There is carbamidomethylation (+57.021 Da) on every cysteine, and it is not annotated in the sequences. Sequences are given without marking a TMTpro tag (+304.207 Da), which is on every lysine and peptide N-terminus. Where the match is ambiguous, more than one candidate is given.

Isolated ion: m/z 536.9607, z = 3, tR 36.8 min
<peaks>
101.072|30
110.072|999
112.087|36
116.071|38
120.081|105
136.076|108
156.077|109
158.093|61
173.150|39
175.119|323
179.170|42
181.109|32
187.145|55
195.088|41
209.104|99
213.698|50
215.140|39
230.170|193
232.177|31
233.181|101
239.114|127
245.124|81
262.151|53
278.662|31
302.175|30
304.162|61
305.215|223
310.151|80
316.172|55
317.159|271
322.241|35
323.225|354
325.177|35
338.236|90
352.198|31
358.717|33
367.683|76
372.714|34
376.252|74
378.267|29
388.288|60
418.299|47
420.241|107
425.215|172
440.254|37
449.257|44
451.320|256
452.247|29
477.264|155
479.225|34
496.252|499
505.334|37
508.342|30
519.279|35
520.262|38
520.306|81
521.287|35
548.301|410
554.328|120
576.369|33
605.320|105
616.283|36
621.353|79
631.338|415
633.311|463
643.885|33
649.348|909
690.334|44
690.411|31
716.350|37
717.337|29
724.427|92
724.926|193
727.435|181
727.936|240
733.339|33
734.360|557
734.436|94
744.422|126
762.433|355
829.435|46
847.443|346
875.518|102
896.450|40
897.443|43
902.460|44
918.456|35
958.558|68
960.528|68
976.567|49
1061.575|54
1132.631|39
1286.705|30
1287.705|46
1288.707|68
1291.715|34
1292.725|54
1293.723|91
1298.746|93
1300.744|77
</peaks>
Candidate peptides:
* DGATILTHAYSR (99%)
PTMs: only the fixed ones
Matched intensity: 66%
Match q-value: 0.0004
Protein's organism: Homo sapiens
Order taken from the database: none
Peaks accounted for:
m/z 110.072: imm H
m/z 112.087: imm R-NH3
m/z 136.076: imm Y
m/z 158.093: y1-NH3+
m/z 175.119: y1+
m/z 181.109: int(HA-CO)
m/z 187.145: int(TI-CO)
m/z 209.104: int(HA)
m/z 215.140: int(TI)
m/z 239.114: int(TH)
m/z 245.124: y2-NH3+
m/z 262.151: y2+
m/z 305.215: cleaved tag
m/z 310.151: int(THA)
m/z 317.159: y5++
m/z 352.198: int(LTH)
m/z 367.683: y6++
m/z 420.241: b1+
m/z 425.215: y3+
m/z 477.264: b2+
m/z 479.225: y4-NH3+
m/z 496.252: y4+
m/z 520.306: a3+
m/z 548.301: b3+
m/z 616.283: y5-NH3+
m/z 621.353: a4+
m/z 631.338: b4-H2O+
m/z 633.311: y5+
m/z 649.348: b4+
m/z 716.350: y6-H2O+
m/z 717.337: y6-NH3+
m/z 734.360: y6+
m/z 734.436: a5+
m/z 744.422: b5-H2O+
m/z 762.433: b5+
m/z 829.435: y7-H2O+
m/z 847.443: y7+
m/z 875.518: b6+
m/z 958.558: b7-H2O+
m/z 960.528: y8+
m/z 976.567: b7+
m/z 1061.575: y9+

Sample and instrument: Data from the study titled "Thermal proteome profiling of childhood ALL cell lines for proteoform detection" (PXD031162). Organism of origin: Homo sapiens. Peptides were produced with trypsin as the protease. Acquired on Q Exactive HF with HCD.